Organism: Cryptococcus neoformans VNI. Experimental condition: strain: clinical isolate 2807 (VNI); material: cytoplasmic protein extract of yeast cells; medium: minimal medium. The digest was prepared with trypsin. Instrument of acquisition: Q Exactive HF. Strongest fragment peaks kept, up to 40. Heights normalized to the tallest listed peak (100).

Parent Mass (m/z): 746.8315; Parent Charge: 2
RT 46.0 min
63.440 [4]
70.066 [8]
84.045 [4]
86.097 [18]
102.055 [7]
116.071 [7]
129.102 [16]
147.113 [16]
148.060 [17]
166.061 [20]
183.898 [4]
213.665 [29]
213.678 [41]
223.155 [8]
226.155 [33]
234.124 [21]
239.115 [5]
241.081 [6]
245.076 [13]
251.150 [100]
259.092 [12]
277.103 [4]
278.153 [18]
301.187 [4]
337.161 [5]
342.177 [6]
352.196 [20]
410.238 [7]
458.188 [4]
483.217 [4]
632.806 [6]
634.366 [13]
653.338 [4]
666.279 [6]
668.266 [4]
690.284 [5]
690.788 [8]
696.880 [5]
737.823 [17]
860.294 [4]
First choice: LHTC[+57.0215]STWAEEMK
P(correct): 90%
Mods: carbamidomethylation on C4
Theoretical neutral mass: 1491.6486 Da
Precursor error: -0.1 ppm
Matched intensity: 44%
Bond coverage: 5 of 11
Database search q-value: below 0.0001
Protein match: leucine--tRNA ligase (CNAG_06123, J9VVR3)
Protein positions: 801-812
Fragment ions: 251.15 b2, 352.20 b3, 278.15 y2, 86.10 immonium L/I, 737.82 prec-H2O²⁺, 129.10 y1-H2O, 147.11 y1, 690.79 y11²⁺+i, 223.16 a2, 102.06 immonium E, 690.28 y11²⁺, 84.05 immonium E-H2O